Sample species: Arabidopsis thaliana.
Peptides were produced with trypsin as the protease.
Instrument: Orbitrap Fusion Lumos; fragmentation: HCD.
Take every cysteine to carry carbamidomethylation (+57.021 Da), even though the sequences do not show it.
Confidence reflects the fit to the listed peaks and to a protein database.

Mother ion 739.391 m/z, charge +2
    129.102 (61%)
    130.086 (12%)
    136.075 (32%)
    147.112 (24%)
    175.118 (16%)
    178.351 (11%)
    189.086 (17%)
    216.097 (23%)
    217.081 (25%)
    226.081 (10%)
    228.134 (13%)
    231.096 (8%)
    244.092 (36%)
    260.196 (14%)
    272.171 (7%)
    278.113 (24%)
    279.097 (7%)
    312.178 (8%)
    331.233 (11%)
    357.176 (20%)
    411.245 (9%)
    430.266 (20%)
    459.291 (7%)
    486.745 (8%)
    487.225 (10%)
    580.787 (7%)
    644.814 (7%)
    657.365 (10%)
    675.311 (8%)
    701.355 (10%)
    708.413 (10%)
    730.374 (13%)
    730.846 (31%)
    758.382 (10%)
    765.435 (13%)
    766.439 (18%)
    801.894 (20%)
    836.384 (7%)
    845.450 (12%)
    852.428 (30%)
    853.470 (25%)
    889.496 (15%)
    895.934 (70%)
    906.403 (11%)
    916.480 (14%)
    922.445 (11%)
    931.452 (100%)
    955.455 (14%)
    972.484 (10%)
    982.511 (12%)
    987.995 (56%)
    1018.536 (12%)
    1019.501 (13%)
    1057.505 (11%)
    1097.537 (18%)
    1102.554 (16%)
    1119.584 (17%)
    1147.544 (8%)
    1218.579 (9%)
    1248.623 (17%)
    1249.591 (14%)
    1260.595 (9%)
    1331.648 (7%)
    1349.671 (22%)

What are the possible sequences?
KTETETESLQALK (confident)

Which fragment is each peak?
129.102 (y1-18), 130.086 (y1-17), 147.112 (y1), 260.196 (y2), 331.233 (y3), 459.291 (y4), 889.496 (y8), 906.403 (b8), 1018.536 (y9), 1102.554 (y10-17), 1119.584 (y10), 1147.544 (b10), 1218.579 (b11), 1248.623 (y11), 1349.671 (y12)

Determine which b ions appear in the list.
b8, b10 and b11.